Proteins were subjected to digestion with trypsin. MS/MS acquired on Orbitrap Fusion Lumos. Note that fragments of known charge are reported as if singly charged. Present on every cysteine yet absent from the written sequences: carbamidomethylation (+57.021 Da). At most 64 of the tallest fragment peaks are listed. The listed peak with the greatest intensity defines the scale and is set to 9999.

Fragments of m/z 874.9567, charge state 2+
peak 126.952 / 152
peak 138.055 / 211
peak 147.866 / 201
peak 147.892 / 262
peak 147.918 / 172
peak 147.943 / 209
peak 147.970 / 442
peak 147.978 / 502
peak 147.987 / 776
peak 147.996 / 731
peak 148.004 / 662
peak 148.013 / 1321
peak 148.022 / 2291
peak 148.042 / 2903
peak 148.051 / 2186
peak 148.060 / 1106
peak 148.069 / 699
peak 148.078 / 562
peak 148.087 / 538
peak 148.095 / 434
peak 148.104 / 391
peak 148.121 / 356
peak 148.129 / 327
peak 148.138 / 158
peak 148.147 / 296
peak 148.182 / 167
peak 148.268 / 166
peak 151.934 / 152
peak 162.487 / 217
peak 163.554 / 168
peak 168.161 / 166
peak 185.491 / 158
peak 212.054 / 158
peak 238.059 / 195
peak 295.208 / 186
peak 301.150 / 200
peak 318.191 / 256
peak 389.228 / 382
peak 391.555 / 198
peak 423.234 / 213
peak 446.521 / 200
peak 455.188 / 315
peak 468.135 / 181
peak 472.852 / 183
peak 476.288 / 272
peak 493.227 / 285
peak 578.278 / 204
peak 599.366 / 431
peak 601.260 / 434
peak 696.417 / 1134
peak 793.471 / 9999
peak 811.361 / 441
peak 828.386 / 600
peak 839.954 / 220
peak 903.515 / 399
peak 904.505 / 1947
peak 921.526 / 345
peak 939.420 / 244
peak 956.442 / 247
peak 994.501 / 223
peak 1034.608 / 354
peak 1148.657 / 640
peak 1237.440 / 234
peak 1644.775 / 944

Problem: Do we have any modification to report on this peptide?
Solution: The answer is yes: a heavy SILAC label on K17.

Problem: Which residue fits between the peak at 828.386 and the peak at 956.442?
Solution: Delta = 128.056; match: glutamine (Q) (residue mass 128.059).

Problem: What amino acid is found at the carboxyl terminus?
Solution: The residue is lysine (K).

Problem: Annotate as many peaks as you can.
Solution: 318.191 = y2 +YK[Label:13C(6)15N(2)], 389.228 = y3 +A, 599.366 = y5 +PL, 696.417 = y6 +P, 793.471 = y7 +P, 921.526 = y8 +Q, 1034.608 = y9 +I, 1148.657 = y10 +N, 301.150 = b4, 601.260 = b7 +GNE, 828.386 = b9 +NI, 956.442 = b10 +Q, 904.505 = y8-NH3, 455.188 = b6-NH3, 811.361 = b9-NH3, 939.420 = b10-NH3, 476.288 = int. PPPLA

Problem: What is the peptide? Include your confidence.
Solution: AAASGNENIQPPPLAYK[Label:13C(6)15N(2)], probability 0.99